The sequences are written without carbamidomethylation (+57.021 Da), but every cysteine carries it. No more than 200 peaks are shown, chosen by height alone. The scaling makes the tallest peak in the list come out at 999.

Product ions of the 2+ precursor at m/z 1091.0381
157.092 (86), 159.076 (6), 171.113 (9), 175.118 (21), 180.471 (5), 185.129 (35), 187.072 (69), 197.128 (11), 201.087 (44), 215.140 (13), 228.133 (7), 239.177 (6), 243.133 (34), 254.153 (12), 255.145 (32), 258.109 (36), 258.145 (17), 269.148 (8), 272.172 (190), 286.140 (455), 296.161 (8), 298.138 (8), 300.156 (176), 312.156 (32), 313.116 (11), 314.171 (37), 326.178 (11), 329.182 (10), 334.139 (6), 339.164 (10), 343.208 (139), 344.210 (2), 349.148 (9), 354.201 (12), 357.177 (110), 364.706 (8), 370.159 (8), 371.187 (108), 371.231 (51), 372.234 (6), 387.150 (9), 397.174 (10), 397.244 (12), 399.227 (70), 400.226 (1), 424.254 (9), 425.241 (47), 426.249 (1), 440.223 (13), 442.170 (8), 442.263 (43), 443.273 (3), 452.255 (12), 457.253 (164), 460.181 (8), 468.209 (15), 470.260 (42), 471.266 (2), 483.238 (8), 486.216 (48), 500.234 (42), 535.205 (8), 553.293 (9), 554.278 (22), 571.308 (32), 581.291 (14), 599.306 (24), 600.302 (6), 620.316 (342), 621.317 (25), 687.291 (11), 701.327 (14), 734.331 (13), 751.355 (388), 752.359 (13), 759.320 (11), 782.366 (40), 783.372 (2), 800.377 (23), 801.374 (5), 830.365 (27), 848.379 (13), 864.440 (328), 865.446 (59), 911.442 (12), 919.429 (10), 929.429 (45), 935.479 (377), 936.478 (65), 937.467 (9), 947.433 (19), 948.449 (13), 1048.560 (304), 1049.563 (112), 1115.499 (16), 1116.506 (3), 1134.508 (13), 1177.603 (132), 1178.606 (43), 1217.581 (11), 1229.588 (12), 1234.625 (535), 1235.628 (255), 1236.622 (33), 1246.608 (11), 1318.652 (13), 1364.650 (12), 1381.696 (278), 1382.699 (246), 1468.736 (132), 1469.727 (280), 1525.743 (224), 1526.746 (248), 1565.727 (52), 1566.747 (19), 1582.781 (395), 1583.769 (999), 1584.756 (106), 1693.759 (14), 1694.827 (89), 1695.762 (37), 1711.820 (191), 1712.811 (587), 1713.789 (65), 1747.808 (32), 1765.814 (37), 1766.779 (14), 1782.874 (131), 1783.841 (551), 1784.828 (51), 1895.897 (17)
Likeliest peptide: VGEIAEGGSFGELALMYNAPR
How sure: 99%
Mods: none
Elemental formula: C96H149N25O31S
Monoisotopic mass: 2180.0572 Da
Bond coverage: 18 of 20
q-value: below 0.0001
Measured neutral mass: 2180.062 Da
Order taken from the database: V1-E3
Marked peaks: y1 175.118, y2 272.172, y3 343.208, y4 457.253, y5 620.316, y6 751.355, y7 864.440, y8 935.479, y9 1048.560, y10 1177.603, y11 1234.625, y12 1381.696, y13 1468.736, y14 1525.743, y15 1582.781, y16 1711.820, y17 1782.874, b3 286.140, b4 399.227, b5 470.260, b6 599.306, b9 800.377, b10 947.433, b13 1246.608, y2-NH3 255.145, y3-NH3 326.178, y4-NH3 440.223, y6-NH3 734.331, y11-NH3 1217.581, y12-NH3 1364.650, y15-NH3 1565.727, y17-NH3 1765.814, b5-H2O 452.255, b6-H2O 581.291, b9-H2O 782.366, b10-H2O 929.429, b12-H2O 1115.499, a3 258.145, a4 371.231, a5 442.263, a6 571.308, internal GE-CO 159.076, internal IA 185.129, internal GE 187.072, internal AE 201.087, internal EI-CO 215.140, internal EI 243.133, internal AEG 258.109, internal EIA-H2O 296.161, internal GEI 300.156, internal EIA 314.171, internal FGE 334.139, internal YNA 349.148, y3 isotope 344.210, a4 isotope 372.234, b4 isotope 400.226, b5 isotope 471.266, y5 isotope 621.317, y6 isotope 752.359, b9-H2O isotope 783.372, b9 isotope 801.374, y7 isotope 865.446, y8 isotope 936.478, y9 isotope 1049.563, b12-H2O isotope 1116.506, y10 isotope 1178.606, y11 isotope 1235.628, y11 2nd isotope 1236.622, y12 isotope 1382.699, y14 isotope 1526.746

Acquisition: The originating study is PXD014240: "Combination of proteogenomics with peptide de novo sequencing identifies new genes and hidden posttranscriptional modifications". The analysed material came from Sordaria macrospora. The sample: strain: R19027 (wild type); genotype: wild type; genome: PRJNA391581; material: mycelium; time: 7 days; medium: BMM liquid medium; method: trypsin digestion, pH 8. Proteins were subjected to digestion with trypsin.